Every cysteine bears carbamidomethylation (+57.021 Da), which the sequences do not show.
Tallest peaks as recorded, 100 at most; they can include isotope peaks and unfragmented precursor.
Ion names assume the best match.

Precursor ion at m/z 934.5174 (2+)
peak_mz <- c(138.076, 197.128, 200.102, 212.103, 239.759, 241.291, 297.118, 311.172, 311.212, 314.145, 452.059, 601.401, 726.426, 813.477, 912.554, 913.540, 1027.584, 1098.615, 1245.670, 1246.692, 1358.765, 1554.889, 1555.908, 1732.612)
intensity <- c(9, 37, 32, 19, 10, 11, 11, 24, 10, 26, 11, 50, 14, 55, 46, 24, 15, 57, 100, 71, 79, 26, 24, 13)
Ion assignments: y5+ (601.401), y7+ (813.477), y8+ (912.554), y9+ (1027.584), y10+ (1098.615), y11+ (1245.670), y12+ (1358.765), y14+ (1554.889), b2+ (200.102), b3+ (314.145), b3-NH3+ (297.118), int PV (197.128), int NP (212.103), int NPV (311.172)
ID: AQNPVIFADVPDLSIIR
How sure: 0.99
Not ruled out: none found
Modifications: none; Formula: C85H138N22O25; Explained intensity: 75%; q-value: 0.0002; From protein: Beta-xylosidase (SAMN05444388_11732, A0A1M5VFN8); Neutral mass: 1867.020 Da; Order not fixed by the main ion series: A1-Q2, P4-V5, P11-D12, L13-R17

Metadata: Taxonomy: Flavobacterium johnsoniae. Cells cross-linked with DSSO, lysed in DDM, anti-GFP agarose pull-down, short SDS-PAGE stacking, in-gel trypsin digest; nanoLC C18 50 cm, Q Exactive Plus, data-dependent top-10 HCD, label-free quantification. Digest: trypsin. Mass spectrometer used: Q Exactive Plus. Where isotope peaks gave a fragment's charge, it was converted to its singly charged m/z.